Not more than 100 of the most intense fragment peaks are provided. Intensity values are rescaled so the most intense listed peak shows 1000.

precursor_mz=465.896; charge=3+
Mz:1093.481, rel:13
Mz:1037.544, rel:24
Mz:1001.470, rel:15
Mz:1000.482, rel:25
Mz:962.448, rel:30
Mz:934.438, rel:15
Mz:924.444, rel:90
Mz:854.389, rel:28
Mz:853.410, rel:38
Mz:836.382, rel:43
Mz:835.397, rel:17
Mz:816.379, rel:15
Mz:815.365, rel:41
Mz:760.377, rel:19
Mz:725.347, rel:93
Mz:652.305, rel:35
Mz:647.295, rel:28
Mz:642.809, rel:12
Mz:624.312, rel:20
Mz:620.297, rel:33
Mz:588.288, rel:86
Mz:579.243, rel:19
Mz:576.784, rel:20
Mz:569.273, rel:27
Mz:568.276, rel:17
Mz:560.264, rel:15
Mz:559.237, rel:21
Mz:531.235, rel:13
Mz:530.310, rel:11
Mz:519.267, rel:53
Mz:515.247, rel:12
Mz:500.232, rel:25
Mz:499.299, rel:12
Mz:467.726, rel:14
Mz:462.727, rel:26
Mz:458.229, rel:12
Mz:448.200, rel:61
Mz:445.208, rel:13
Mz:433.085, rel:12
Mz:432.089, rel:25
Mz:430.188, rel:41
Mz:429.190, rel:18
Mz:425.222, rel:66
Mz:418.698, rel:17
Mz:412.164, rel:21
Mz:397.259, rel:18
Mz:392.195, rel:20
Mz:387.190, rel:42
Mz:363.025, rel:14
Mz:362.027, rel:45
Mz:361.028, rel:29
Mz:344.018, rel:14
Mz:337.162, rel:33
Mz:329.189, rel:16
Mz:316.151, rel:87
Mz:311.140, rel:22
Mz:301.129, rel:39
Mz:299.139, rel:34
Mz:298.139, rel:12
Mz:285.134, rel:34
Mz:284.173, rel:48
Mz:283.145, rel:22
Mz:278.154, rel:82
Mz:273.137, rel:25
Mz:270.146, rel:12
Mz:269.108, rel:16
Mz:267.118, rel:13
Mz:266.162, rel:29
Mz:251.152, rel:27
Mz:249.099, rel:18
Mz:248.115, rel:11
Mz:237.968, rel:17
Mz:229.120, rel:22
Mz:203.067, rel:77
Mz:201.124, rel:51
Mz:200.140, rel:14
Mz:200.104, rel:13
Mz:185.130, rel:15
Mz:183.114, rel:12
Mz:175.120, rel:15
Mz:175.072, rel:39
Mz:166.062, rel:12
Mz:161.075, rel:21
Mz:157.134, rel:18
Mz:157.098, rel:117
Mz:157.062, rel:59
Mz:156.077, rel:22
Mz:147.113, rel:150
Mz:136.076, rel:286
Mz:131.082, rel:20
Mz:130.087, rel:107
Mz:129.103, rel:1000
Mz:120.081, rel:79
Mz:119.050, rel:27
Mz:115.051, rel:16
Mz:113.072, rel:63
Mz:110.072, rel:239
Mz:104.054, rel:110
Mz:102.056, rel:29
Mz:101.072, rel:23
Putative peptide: GVSDLAQHYFMK (high, 99%)
Formula: C63H94N16O18S; Theoretical neutral mass: 1394.6653 Da; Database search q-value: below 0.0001; Source protein: T-complex protein 1 subunit gamma (FUG_LOCUS355941, A0A2H3G693); Position in protein: 295-306; Protein's organism: Gibberella zeae; Neutral mass: 1394.666 Da; Residues whose order the peaks leave open: G1-V2
Interpreted peaks:
m/z 101.072: Imm-Q
m/z 104.054: Imm-M
m/z 110.072: Imm-H
m/z 120.081: Imm-F
m/z 129.103: a2
m/z 130.087: y1-NH3
m/z 136.076: Imm-Y
m/z 147.113: y1
m/z 157.098: b2
m/z 157.134: LA-CO internal
m/z 175.072: SD-CO internal
m/z 185.130: LA internal
m/z 200.104: AQ internal
m/z 201.124: DL-CO internal
m/z 203.067: SD internal
m/z 229.120: DL internal
m/z 273.137: HY-CO internal
m/z 278.154: y2
m/z 283.145: YF-CO internal
m/z 298.139: SDL-H2O internal
m/z 301.129: HY internal
m/z 311.140: YF internal
m/z 316.151: SDL internal
m/z 337.162: AQH internal
m/z 387.190: SDLA internal
m/z 418.698: y6-NH3(2+)
m/z 425.222: y3
m/z 429.190: QHY internal
m/z 448.200: HYF internal
m/z 462.727: y7(2+)
m/z 519.267: y8(2+)
m/z 576.784: y9(2+)
m/z 579.243: HYFM internal
m/z 588.288: y4
m/z 620.297: y10(2+)
m/z 725.347: y5
m/z 836.382: y6-NH3
m/z 853.410: y6
m/z 924.444: y7

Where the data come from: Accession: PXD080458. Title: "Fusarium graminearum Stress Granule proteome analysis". Origin (species): Fusarium graminearum. The sample: extract: stress granule-enriched fraction. Digestion protease: trypsin. The instrument used was Q Exactive.